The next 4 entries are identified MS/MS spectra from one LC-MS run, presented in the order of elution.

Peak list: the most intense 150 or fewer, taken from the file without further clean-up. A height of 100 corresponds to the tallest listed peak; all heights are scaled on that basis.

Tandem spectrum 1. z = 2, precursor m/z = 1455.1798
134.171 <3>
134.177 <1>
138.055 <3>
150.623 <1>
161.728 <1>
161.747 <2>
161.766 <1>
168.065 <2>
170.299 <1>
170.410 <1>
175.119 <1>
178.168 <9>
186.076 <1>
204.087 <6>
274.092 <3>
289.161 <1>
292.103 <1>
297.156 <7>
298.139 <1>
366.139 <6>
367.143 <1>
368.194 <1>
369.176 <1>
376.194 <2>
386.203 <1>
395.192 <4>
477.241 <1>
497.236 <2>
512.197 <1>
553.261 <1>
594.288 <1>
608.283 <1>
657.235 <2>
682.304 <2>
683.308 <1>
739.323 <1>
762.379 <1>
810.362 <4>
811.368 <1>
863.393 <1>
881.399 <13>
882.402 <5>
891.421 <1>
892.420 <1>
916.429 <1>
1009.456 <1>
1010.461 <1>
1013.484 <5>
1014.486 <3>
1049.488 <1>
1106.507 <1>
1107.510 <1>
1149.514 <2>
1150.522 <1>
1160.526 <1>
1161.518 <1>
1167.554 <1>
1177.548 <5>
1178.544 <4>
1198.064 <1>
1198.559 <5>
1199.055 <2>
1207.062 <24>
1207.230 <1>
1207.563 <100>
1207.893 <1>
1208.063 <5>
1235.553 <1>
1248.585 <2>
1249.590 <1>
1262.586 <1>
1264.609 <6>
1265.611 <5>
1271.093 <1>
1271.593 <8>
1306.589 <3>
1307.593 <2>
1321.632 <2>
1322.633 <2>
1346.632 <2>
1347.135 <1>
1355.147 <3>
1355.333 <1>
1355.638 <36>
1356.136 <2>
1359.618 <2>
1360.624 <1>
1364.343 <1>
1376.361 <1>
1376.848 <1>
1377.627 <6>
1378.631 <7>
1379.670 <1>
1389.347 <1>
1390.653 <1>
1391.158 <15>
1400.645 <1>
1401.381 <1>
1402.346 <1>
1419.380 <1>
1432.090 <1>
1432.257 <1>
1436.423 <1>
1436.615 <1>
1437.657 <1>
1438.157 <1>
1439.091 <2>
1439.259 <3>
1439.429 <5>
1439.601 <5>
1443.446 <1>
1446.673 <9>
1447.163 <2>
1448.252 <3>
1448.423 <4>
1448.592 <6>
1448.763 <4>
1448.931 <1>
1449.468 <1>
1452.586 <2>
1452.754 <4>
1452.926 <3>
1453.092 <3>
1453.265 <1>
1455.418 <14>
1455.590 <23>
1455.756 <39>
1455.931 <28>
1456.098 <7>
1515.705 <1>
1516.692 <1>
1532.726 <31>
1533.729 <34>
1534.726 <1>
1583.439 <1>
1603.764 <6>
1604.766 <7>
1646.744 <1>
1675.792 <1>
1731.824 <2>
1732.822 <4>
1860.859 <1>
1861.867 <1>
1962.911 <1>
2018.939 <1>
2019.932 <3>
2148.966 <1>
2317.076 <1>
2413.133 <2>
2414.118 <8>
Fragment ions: y(1) 175.119, y(2) 289.161, y(3) 376.194, y(4) 477.241, y(5) 608.283, y(8) 916.429, y(9) 1013.484, y(11) 1167.554, y(12) 1264.609, y(13) 1321.632, y(16) 1532.726, y(17) 1603.764, y(19) 1731.824, y(20) 1860.859, y(22) 2018.939, y(26) 2413.133, y(26)++ 1207.062, y(27)++ 1271.093, y(29)++ 1355.147, y(30)++ 1390.653, b(3) 298.139, b(4) 369.176, b(5) 497.236, b(6) 594.288, b(8) 762.379, b(9) 891.421, b(11) 1049.488, b(13) 1235.553, b(14) 1306.589, b(15) 1377.627, y(16)-NH3 1515.705, y(26)-H2O++ 1198.064, y(26)-NH3++ 1198.559, y(27)-NH3++ 1262.586, y(29)-NH3++ 1346.632, b(12)-H2O 1160.526, b(15)-H2O 1359.618, a(13) 1207.563, prec-NH3++ 1446.673, internal-PAQ 297.156, internal-APAQ 368.194, internal-PPAE 395.192, internal-PPAEGT 553.261, b(9) M+1 892.420, y(9) M+1 1014.486, y(26)-NH3++ M+1 1199.055, y(12) M+1 1265.611, b(14) M+1 1307.593, y(13) M+1 1322.633, y(29)-NH3++ M+1 1347.135, b(15)-H2O M+1 1360.624, b(15) M+1 1378.631, prec-NH3++ M+1 1447.163, y(16) M+1 1533.729, y(16) M+2 1534.726, y(17) M+1 1604.766, y(19) M+1 1732.822, y(20) M+1 1861.867, y(22) M+1 2019.932
Suggested sequence: [Acetyl]-SAPAQPPAEGTEGAAPGGGPPGPPPNMTSNR (confidence 99%)

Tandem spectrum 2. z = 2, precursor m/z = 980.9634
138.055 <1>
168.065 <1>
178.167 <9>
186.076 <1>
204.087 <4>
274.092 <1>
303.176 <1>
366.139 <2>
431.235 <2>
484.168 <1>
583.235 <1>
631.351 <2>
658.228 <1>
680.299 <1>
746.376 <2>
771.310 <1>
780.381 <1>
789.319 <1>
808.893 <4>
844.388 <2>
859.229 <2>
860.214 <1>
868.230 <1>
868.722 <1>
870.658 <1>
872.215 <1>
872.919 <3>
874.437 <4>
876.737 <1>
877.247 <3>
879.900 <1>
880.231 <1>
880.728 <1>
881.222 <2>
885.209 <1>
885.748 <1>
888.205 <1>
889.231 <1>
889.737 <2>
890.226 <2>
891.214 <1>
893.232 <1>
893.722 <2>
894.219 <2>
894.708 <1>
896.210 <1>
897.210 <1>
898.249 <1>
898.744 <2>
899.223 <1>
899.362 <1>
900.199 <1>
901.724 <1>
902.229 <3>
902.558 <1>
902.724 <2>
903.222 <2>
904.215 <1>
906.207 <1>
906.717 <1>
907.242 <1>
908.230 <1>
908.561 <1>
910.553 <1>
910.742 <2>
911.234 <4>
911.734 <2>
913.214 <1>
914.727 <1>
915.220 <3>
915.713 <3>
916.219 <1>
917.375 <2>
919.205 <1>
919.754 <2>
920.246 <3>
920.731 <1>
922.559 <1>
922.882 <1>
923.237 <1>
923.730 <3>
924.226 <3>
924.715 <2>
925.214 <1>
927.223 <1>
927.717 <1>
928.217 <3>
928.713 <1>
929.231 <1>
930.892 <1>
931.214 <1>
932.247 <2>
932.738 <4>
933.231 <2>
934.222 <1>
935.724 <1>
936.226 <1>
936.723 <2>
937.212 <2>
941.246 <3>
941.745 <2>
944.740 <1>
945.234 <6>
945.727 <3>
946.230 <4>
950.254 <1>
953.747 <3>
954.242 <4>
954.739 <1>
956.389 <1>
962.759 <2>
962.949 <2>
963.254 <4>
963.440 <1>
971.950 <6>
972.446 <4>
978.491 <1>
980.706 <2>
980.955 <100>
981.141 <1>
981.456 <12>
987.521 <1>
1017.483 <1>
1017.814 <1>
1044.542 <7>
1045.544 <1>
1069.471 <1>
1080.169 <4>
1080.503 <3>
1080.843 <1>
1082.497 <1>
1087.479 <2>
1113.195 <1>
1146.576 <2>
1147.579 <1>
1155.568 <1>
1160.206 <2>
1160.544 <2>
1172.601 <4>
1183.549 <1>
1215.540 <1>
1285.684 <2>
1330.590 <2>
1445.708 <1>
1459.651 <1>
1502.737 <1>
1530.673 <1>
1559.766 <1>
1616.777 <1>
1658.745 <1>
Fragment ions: y(2) 303.176, y(3) 431.235, y(5) 631.351, y(6) 746.376, y(7) 874.437, y(8) 987.521, y(9) 1044.542, y(10) 1172.601, y(11) 1285.684, y(12) 1445.708, y(13) 1502.737, y(14) 1559.766, y(14)++ 780.381, y(15) 1616.777, y(15)++ 808.893, y(17)++ 872.919, b(9) 789.319, b(10) 917.375, b(12) 1087.479, b(13) 1215.540, b(16) 1530.673, b(17) 1658.745, y(10)-NH3 1155.568, b(8)-H2O 658.228, b(9)-H2O 771.310, b(10)-H2O 899.362, b(11)-H2O 956.389, b(12)-H2O 1069.471, prec-H2O++ 971.950, prec++ 980.955, prec-H2O++ M+1 972.446, prec++ M+1 981.456, y(9) M+1 1045.544
Suggested sequence: ESGAGGGC[Carbamidomethyl]LQGLQDSLQQR (confidence 99%)

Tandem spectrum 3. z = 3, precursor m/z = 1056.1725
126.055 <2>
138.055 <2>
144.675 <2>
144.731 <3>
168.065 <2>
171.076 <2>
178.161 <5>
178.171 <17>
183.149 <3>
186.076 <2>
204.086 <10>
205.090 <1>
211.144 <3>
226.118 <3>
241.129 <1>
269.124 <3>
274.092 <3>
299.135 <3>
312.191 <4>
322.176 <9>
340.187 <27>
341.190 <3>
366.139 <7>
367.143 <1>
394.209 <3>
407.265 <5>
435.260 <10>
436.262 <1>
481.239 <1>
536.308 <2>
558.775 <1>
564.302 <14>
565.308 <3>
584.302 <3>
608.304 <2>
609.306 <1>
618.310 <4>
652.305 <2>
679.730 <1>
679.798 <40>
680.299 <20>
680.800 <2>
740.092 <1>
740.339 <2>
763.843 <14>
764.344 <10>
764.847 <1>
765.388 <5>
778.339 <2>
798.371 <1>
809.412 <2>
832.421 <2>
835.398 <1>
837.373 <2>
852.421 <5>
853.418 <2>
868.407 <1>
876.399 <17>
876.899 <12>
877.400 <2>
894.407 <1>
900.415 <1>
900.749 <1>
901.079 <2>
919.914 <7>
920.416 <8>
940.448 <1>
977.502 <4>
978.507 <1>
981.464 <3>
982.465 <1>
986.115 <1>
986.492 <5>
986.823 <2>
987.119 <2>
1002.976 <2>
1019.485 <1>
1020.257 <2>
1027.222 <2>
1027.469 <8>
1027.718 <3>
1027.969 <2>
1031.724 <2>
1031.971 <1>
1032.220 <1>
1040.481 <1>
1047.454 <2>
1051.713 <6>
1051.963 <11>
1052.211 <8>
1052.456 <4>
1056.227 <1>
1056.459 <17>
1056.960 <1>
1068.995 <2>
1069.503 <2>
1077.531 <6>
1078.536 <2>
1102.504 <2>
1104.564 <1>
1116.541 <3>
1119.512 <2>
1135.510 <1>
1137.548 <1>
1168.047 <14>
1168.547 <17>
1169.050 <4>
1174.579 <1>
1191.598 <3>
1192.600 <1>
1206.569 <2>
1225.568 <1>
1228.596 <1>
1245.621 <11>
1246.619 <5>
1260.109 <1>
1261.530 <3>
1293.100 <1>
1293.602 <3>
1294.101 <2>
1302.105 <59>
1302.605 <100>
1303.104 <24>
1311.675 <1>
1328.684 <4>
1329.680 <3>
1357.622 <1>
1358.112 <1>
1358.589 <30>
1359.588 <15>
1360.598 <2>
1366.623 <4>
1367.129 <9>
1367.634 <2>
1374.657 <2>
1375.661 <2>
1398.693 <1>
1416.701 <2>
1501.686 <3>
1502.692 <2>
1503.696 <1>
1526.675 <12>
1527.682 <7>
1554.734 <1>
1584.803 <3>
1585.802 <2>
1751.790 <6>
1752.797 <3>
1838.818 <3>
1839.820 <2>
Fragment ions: y(6) 618.310, y(7) 778.339, y(11) 1261.530, y(12) 1358.589, y(12)++ 679.798, y(14) 1526.675, y(14)++ 763.843, y(16) 1751.790, y(16)++ 876.399, y(17) 1838.818, y(17)++ 919.914, y(19)++ 1040.481, y(20)++ 1068.995, y(21)++ 1119.512, y(22)++ 1168.047, y(25)++ 1302.105, y(26)++ 1366.623, y(28)+++ 981.464, b(3) 322.176, b(4) 435.260, b(5) 564.302, b(8) 832.421, b(13) 1328.684, y(19)-NH3++ 1031.971, y(25)-H2O++ 1293.100, y(25)-NH3++ 1293.602, y(26)-H2O++ 1357.622, b(14)-NH3 1398.693, a(4) 407.265, a(5) 536.308, internal-LP-CO 183.149, internal-LP 211.144, internal-PQ 226.118, internal-PGN 269.124, internal-PLE 340.187, internal-PQPA 394.209, internal-PTGQIS 584.302, internal-PLEPGN 608.304, internal-PLE M+1 341.190, b(4) M+1 436.262, b(5) M+1 565.308, internal-PLEPGN M+1 609.306, y(12)++ M+1 680.299, y(12)++ M+2 680.800, y(14)++ M+1 764.344, y(14)++ M+2 764.847, y(16)++ M+1 876.899, y(16)++ M+2 877.400, y(17)++ M+1 920.416, y(20)++ M+1 1069.503, y(22)++ M+1 1168.547, y(22)++ M+2 1169.050, y(25)-NH3++ M+1 1294.101, y(25)++ M+1 1302.605, y(25)++ M+2 1303.104, b(13) M+1 1329.680, y(12) M+1 1359.588, y(12) M+2 1360.598, y(26)++ M+1 1367.129, y(26)++ M+2 1367.634, y(14) M+1 1527.682, y(16) M+1 1752.797, y(17) M+1 1839.820
Suggested sequence: [Gln->pyro-Glu]-QLPLEPGNPTGQISPQPAPPQEEC[Carbamidomethyl]PSSEAK (confidence 90%)

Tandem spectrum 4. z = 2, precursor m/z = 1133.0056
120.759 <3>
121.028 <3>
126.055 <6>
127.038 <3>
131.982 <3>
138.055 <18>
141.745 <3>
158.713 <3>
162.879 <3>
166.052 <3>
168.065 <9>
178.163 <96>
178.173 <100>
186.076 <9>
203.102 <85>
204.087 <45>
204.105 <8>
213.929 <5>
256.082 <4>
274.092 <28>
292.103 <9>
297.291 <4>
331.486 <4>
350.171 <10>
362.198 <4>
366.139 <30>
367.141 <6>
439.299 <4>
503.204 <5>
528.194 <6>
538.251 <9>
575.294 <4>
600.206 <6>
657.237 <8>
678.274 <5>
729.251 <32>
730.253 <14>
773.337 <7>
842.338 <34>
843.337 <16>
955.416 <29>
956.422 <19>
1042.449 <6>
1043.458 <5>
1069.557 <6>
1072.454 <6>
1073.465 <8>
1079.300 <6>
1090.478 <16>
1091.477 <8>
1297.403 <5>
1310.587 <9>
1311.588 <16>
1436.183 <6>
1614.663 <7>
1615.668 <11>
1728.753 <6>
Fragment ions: y(2) 203.102, y(3) 350.171, y(5) 538.251, y(13) 1310.587, b(5) 600.206, b(6) 729.251, b(7) 842.338, b(8) 955.416, b(9) 1042.449, b(15) 1614.663, y(2) M+1 204.105, b(6) M+1 730.253, b(7) M+1 843.337, b(8) M+1 956.422, b(9) M+1 1043.458, b(15) M+1 1615.668
Suggested sequence: [Gln->pyro-Glu]-QNEMNELISDSGQNAITSFPS (confidence 90%)

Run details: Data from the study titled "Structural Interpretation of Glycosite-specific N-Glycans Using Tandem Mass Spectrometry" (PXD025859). Proteins reduced (DTT), alkylated (iodoacetamide), trypsin digested twice, desalted on C18/HLB; intact glycopeptides enriched by Oasis MAX and/or ZIC-HILIC in different orders; some treated with exoglycosidases; LC-MS/MS on Orbitrap Fusion Lumos with stepped collision energy. The sample: organism: Mus musculus; material: brain; treatment: untreated; extract: C18 desalting, MAX then HILIC glycopeptide enrichment. The proteins underwent trypsin digestion. Mass spectrometer: Orbitrap Fusion Lumos. Fragmentation method: HCD.